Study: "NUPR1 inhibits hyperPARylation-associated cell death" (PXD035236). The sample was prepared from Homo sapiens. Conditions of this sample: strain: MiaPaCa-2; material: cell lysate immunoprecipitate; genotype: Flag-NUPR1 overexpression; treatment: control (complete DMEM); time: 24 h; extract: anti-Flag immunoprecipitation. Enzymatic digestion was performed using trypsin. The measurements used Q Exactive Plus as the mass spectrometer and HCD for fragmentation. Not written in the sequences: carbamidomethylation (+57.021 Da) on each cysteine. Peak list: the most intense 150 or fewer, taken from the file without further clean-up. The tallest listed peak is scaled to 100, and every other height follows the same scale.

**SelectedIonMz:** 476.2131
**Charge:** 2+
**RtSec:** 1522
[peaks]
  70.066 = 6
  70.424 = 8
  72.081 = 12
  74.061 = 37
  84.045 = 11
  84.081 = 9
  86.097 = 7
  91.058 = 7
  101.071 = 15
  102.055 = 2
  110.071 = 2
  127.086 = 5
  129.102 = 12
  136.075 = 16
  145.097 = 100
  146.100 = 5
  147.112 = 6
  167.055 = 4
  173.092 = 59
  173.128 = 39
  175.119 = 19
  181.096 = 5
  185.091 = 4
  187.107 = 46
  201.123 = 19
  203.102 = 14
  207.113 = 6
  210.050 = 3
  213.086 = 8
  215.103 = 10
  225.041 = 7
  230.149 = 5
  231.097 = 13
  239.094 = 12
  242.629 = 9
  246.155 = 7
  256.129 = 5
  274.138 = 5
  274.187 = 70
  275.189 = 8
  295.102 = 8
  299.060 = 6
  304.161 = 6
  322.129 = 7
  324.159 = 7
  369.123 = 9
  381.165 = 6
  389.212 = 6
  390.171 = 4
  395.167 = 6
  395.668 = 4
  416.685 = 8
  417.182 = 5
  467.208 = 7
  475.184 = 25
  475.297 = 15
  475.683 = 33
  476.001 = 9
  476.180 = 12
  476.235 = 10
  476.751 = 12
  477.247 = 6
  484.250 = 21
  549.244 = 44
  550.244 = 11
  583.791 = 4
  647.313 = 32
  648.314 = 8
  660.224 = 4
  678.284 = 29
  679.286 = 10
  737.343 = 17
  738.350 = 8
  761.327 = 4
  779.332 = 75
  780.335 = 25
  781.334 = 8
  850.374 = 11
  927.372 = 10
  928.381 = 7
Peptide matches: {"TATECDVR": "high"}
Modified residues: only the fixed ones; Elemental formula: C36H62N12O16S; Theoretical neutral mass: 950.4127 Da; Intensity explained: 58%; Backbone bonds with an ion: 7 of 7; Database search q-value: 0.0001; Source protein: Cytospin-A (SPECC1L, Q69YQ0); Position in protein: 158-165; Species: Homo sapiens
Assignments: 72.08 -> imm. V, 74.06 -> a1, 84.05 -> imm. E-H2O, 102.06 -> imm. E, 145.10 -> a2, 146.10 -> a2 isotope, 173.09 -> b2, 175.12 -> y1, 187.11 -> int(DV-CO), 203.10 -> int(TE-CO), 213.09 -> int(TE-H2O), 215.10 -> int(DV), 231.10 -> int(TE), 256.13 -> b3-H2O, 274.14 -> b3, 274.19 -> y2, 275.19 -> y2 isotope, 381.17 -> y6-H2O++, 389.21 -> y3, 390.17 -> y6++, 416.69 -> y7-H2O++, 417.18 -> y7-H2O++ isotope, 467.21 -> parent-H2O++, 549.24 -> y4, 550.24 -> y4 isotope, 660.22 -> b6-H2O, 678.28 -> y5, 679.29 -> y5 isotope, 761.33 -> y6-H2O, 779.33 -> y6, 780.34 -> y6 isotope, 781.33 -> y6 2nd isotope, 850.37 -> y7